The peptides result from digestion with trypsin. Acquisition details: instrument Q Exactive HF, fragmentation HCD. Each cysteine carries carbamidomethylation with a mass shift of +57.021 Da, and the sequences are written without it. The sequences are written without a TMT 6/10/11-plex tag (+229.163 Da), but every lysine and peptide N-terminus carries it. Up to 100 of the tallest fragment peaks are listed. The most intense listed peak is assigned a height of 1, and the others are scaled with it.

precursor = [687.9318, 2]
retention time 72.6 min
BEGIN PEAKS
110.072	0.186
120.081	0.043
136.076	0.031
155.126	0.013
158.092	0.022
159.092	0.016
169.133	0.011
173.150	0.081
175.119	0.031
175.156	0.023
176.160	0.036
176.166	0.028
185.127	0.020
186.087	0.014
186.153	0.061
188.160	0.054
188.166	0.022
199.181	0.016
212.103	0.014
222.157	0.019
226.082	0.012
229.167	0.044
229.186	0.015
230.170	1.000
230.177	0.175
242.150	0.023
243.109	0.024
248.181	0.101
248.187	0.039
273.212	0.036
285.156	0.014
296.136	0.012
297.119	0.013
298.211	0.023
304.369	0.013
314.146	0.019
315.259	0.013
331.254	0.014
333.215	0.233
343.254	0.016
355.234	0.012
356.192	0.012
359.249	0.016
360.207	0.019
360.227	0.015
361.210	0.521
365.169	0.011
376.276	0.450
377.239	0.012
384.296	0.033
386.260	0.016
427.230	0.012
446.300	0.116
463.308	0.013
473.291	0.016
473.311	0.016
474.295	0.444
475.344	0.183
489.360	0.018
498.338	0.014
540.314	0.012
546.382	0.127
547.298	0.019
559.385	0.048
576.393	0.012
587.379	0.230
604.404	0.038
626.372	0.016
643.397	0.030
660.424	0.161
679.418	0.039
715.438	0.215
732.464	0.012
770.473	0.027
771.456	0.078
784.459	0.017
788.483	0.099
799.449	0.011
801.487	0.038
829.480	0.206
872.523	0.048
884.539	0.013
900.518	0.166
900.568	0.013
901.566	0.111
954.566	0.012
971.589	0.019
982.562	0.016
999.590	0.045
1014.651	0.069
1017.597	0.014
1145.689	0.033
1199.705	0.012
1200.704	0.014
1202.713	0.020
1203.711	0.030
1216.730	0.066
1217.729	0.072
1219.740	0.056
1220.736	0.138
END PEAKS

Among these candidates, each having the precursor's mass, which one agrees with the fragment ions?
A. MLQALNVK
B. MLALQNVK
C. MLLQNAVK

C.

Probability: 99%
Peaks accounted for:
376.276 y1
475.344 y2
546.382 y3
660.424 y4
788.483 y5
901.566 y6
1014.651 y7
361.210 b1
474.295 b2
587.379 b3
715.438 b4
829.480 b5
900.518 b6
999.590 b7
359.249 y1-NH3
643.397 y4-NH3
771.456 y5-NH3
884.539 y6-NH3
982.562 b7-NH3
333.215 a1
446.300 a2
559.385 a3
801.487 a5
872.523 a6
971.589 a7
679.418 precursor-NH3(2+)
158.092 int NA-CO
186.087 int NA
242.150 int LQ
243.109 int QN
285.156 int NAV
314.146 int QNA
355.234 int LLQ
356.192 int LQN
427.230 int LQNA
230.170 intact tag